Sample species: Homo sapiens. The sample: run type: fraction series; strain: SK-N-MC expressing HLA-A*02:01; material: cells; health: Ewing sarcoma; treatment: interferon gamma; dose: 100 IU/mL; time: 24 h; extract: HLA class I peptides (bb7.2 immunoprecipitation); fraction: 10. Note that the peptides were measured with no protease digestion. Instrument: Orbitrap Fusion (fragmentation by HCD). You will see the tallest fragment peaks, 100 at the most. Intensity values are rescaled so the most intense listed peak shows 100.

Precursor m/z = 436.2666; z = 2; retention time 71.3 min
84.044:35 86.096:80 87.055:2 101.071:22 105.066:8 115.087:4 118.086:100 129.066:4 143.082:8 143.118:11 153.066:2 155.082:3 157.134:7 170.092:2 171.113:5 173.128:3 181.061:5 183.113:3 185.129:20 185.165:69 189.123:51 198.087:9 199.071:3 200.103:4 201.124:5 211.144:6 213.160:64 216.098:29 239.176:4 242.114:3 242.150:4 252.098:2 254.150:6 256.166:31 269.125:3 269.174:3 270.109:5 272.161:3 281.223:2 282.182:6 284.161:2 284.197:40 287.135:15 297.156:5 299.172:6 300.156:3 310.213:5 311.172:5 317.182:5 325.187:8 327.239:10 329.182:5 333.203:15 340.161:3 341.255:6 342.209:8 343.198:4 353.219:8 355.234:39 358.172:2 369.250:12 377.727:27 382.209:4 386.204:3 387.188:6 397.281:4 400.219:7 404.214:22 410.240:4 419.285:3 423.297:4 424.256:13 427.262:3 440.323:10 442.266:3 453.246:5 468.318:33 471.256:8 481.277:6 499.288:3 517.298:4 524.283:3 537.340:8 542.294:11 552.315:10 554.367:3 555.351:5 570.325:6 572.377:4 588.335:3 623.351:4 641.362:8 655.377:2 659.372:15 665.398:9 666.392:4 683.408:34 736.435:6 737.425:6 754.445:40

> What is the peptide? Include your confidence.
1) VLAALSQAV, 99%

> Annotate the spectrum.
118.086 y1
189.123 y2
317.182 y3
404.214 y4
517.298 y5
588.335 y6
659.372 y7
213.160 b2
284.197 b3
355.234 b4
468.318 b5
555.351 b6
683.408 b7
754.445 b8
171.113 y2-18
299.172 y3-18
300.156 y3-17
386.204 y4-18
387.188 y4-17
499.288 y5-18
570.325 y6-18
641.362 y7-18
537.340 b6-18
665.398 b7-18
736.435 b8-18
737.425 b8-17
185.165 a2
327.239 a4
440.323 a5
427.262 parent-18^2
115.087 internal AA-28
143.082 internal AA
157.134 internal LA-28
173.128 internal LS-28
183.113 internal LS-18
185.129 internal LA
198.087 internal SQ-18
200.103 internal QA
201.124 internal LS
216.098 internal SQ
254.150 internal ALS-18
256.166 internal LAA
269.125 internal SQA-18
272.161 internal ALS
287.135 internal SQA
311.172 internal LSQ-18
329.182 internal LSQ
343.198 internal AALS
369.250 internal LAAL
400.219 internal ALSQ
84.044 Imm-Q-17
86.096 Imm-L/I
101.071 Imm-Q

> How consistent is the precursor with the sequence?
The m/z calculates to 436.2660, so the error is +1.4 ppm.

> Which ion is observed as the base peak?
m/z 118.086 corresponds to y1, i.e. the last residue (V), charge 1+.

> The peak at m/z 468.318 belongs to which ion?
It is b5 at m/z 468.318: the first 5 residues (VLAAL), charge 1+.

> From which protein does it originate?
DNA ligase 1 (LIG1, P18858), residues 459 to 467.